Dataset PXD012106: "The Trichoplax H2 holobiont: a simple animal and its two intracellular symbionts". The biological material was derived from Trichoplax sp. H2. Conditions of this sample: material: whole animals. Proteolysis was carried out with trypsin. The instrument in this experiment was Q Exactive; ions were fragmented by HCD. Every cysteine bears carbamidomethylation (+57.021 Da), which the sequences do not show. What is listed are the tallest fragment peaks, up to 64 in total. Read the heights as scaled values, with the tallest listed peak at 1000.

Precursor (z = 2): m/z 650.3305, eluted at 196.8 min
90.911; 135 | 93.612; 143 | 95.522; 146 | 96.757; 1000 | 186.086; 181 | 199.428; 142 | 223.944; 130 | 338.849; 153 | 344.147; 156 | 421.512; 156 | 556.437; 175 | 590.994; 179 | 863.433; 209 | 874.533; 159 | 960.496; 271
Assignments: 863.433 (y8+), 960.496 (y9+ +P), 186.086 (b2+ +QG)
Leading candidate: QGGPPTTSDAIQK
Certainty: good, 90%
Modifications: none
Elemental formula: C54H90N16O21
Protein: Charged multivesicular body protein 4b (TRIADDRAFT_37535, B3RV79)
Neutral mass: 1298.646 Da